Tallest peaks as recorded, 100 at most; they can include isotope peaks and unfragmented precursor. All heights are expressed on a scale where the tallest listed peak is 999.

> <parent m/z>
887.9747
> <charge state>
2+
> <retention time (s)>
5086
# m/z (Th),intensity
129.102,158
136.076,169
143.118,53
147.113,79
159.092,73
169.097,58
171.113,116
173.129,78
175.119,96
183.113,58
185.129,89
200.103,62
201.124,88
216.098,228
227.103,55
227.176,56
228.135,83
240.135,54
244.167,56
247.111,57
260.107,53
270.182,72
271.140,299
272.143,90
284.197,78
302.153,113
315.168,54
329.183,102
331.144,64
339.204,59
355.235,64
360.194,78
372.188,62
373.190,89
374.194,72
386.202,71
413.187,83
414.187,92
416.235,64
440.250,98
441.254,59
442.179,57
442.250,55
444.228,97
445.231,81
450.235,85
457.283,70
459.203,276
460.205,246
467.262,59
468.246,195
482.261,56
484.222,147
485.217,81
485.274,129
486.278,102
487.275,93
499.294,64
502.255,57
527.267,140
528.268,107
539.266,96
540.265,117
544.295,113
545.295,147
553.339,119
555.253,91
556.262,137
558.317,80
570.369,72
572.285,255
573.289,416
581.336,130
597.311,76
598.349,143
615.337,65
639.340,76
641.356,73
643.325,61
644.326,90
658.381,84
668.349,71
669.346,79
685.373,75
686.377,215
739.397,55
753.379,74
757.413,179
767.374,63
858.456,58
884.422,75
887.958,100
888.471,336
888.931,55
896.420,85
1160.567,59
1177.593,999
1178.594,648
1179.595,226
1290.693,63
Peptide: IGVTNIPAIEEVNMFK (0.99)
Mods: none | Molecular formula: C80H131N19O24S | Theoretical neutral mass: 1773.9335 Da | Mass error: +0.8 ppm | Intensity explained: 31% | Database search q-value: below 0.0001 | Protein: Nascent polypeptide-associated complex subunit beta (Esi_0063_0123, D7G5C4) | Residues: 48-63 | Protein's organism: Ectocarpus siliculosus | Observed mass: 1773.935 Da | Residues the ladder does not order: I1-G2, T4-N5, P7-I9, E11-V12, N13-F15
Marked peaks: 1177.593 is y10; 1178.594 is y10 isotope; 1179.595 is y10 2nd isotope; 468.246 is b5-NH3; 129.102 is y1-H2O; 581.336 is b6-NH3; 485.274 is b5; 540.265 is internal PAIEE; 171.113 is b2; 329.183 is internal TNI; 539.266 is y4; 896.420 is y7; 147.113 is y1; 639.340 is internal PAIEEV; 270.182 is b3; 767.374 is y6; 372.188 is internal GVTN; 467.262 is b5-H2O; 1160.567 is y10-NH3; 315.168 is internal VTN; 143.118 is a2

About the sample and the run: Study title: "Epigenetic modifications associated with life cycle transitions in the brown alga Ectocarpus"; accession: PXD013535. The sample analysed here came from Ectocarpus siliculosus. Sample conditions: strain: Ec32; material: histones from isolated nuclei; extract: acid-extracted histones, SDS-PAGE gel band, protease digest. The protein sample was treated with trypsin for digestion. Measured on Q Exactive HF-X (HCD).